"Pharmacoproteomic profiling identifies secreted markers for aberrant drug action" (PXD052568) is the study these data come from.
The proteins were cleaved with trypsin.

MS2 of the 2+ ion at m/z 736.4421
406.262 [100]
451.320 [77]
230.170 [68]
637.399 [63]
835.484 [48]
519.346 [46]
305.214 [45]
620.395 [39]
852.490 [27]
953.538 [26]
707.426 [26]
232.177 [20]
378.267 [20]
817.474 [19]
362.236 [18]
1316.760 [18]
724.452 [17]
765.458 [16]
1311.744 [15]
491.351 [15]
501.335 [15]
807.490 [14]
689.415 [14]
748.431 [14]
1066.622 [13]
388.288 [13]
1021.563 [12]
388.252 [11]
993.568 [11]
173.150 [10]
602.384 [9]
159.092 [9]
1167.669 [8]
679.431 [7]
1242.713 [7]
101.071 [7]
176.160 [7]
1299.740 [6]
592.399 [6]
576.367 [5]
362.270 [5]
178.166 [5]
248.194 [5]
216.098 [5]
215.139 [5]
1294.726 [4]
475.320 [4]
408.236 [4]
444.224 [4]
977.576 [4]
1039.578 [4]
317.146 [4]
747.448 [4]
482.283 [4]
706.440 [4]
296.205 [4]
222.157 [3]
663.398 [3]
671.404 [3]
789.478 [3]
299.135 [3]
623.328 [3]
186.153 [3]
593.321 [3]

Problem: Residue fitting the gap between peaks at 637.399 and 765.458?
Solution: A gap of 128.059 fits glutamine (Q), residue mass 128.059.

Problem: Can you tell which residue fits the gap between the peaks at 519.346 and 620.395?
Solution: Taking the difference yields 101.049, in agreement with threonine (T), residue mass 101.048.

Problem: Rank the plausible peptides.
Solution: [TMTpro]-TITSQWK[TMTpro]
Confidence in the match: 95%
Close rivals: n/a

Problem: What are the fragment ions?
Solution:
- y(1), 451.320
- y(2), 637.399
- y(3), 765.458
- y(4), 852.490
- y(5), 953.538
- y(6), 1066.622
- b(1), 406.262
- b(2), 519.346
- b(3), 620.395
- b(4), 707.426
- b(5), 835.484
- b(6), 1021.563
- y(3)-H2O, 747.448
- y(3)-NH3, 748.431
- b(2)-H2O, 501.335
- b(3)-H2O, 602.384
- b(4)-H2O, 689.415
- b(5)-H2O, 817.474
- a(1), 378.267
- a(2), 491.351
- a(3), 592.399
- a(4), 679.431
- a(5), 807.490
- a(6), 993.568
- internal IT, 215.139
- internal SQ, 216.098
- internal TSQ-H2O, 299.135
- internal TSQ, 317.146
- immonium Q, 101.071
- immonium W, 159.092
- tag ion, 305.214

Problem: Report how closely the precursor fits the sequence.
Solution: theoretical_mz=736.4419; error=+0.3 ppm.

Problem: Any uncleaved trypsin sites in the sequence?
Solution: Zero missed sites.